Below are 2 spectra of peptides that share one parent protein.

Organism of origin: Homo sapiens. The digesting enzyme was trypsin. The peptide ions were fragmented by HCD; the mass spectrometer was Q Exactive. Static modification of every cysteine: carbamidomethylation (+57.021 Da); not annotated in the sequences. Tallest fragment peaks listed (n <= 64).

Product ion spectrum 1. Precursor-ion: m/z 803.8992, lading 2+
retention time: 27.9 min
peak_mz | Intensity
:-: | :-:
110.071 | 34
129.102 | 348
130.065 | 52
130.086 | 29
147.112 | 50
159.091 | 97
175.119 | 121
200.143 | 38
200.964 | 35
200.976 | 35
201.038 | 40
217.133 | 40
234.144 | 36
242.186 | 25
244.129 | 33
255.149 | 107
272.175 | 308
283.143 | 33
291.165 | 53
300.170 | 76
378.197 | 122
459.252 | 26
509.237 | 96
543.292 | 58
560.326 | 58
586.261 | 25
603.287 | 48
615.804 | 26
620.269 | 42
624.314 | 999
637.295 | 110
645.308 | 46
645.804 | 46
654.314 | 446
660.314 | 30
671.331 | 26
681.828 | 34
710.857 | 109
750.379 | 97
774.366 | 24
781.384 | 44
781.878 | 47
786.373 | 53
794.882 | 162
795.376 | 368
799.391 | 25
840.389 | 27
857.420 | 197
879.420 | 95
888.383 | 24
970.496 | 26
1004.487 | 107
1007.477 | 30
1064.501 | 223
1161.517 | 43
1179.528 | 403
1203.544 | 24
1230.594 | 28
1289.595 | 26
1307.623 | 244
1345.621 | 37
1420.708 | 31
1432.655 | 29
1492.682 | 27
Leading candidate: WLKN(+0.98)GQEIQMSGSK
ID confidence: 0.99
Close rivals: nothing close
Fragment matches: y1 at 147.11, y2 at 234.14, y3 at 291.17, y4 at 378.20, y5 at 509.24, y6 at 637.30, y7 at 750.38, y8 at 879.42, y9 at 1007.48, y10 at 1064.50, y11 at 1179.53, y12 at 1307.62, y12++ at 654.31, y13 at 1420.71, y13++ at 710.86, b2 at 300.17, b4 at 543.29, b7 at 857.42, b8 at 970.50, y1-H2O at 129.10, y1-NH3 at 130.09, y6-NH3 at 620.27, y11-H2O at 1161.52, y12-H2O++ at 645.31, y12-NH3++ at 645.80, b7-NH3 at 840.39, a2 at 272.18, p-NH3++ at 795.38, internal-LK at 242.19, internal-KN(+0.98) at 244.13, imm W at 159.09

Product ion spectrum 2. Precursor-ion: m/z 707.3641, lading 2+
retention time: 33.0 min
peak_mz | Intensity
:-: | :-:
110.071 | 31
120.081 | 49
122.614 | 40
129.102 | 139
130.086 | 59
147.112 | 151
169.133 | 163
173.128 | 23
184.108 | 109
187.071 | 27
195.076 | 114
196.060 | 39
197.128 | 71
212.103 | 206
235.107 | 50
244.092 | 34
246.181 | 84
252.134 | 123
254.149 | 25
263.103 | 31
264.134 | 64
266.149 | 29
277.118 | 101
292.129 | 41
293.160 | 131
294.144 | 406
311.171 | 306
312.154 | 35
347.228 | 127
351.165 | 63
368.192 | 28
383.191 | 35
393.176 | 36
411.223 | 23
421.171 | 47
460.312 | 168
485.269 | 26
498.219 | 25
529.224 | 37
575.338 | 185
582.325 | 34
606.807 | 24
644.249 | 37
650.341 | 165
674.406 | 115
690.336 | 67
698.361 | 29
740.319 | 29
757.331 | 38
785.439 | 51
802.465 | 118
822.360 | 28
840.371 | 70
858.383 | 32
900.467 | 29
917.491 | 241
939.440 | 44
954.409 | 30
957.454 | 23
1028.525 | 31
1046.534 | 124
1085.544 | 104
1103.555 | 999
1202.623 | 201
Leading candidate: NPVGEDQVN(+0.98)LTVK
ID confidence: 0.99
Close rivals: nothing close
Fragment matches: y1 at 147.11, y2 at 246.18, y3 at 347.23, y4 at 460.31, y5 at 575.34, y6 at 674.41, y7 at 802.47, y8 at 917.49, y9 at 1046.53, y10 at 1103.56, y11 at 1202.62, y12++ at 650.34, b2 at 212.10, b3 at 311.17, b4 at 368.19, b7 at 740.32, b9 at 954.41, y1-H2O at 129.10, y1-NH3 at 130.09, y7-NH3 at 785.44, y8-NH3 at 900.47, y9-H2O at 1028.53, y10-H2O at 1085.54, b2-NH3 at 195.08, b3-H2O at 293.16, b3-NH3 at 294.14, b4-NH3 at 351.17, b8-NH3 at 822.36, a2 at 184.11, p-H2O++ at 698.36, internal-PV-CO at 169.13, internal-GE at 187.07, internal-PV at 197.13, internal-DQ at 244.09, internal-PVG at 254.15, internal-PVGE at 383.19, internal-PVGED at 498.22

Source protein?
Myosin-binding protein C, cardiac-type (MYBPC3, Q14896).

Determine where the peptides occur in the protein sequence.
WLKNGQEIQMSGSK (396-409), NPVGEDQVNLTVK (755-767).

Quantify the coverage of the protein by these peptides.
The sequence coverage is 27 of 1274 residues, equal to 2%.